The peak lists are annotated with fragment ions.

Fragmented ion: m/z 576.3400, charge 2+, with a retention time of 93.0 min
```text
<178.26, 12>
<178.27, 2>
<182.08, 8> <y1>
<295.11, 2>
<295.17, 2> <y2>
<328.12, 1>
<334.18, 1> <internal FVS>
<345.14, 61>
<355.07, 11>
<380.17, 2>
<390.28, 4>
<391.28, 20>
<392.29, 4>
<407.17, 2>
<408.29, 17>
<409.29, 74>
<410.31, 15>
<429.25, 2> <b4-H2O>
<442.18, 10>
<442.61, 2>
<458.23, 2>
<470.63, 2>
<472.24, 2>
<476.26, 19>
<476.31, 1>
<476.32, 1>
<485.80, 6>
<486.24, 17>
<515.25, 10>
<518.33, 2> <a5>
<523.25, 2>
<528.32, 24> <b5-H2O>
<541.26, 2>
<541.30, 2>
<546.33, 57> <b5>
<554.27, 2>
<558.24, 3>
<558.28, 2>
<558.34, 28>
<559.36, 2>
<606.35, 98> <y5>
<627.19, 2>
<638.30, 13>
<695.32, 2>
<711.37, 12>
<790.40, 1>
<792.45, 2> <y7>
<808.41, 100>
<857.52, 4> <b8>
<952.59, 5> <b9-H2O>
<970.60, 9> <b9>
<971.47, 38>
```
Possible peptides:
  IFVSVPTLLY: fairly confident
Mods: none
Molecular formula: C58H90N10O14
Calculated mass: 1150.6638 Da
Intensity explained: 30%
Protein: Gap junction alpha-1 protein (GJA1, P17302)
Species: Homo sapiens
Measured neutral mass: 1150.665 Da
Probably mixed in: FM[+15.9949]FPVGLYY, 2+, precursor 576.78. Ions: 295.11 is b2; 345.14 is y2; 442.18 is b3; 458.23 is y3; 515.25 is y4; 638.30 is b5; 695.32 is b6; 711.37 is y6; 808.41 is b7; 971.47 is b8

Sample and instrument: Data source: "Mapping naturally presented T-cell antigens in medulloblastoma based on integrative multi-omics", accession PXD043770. The material is from Homo sapiens. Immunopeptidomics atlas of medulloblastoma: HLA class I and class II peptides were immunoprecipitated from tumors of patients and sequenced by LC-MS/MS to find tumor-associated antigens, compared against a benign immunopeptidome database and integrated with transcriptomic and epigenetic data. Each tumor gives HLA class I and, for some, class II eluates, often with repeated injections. No protease digestion was performed before the peptides were measured. Run on Orbitrap Fusion Lumos, fragmented with CID.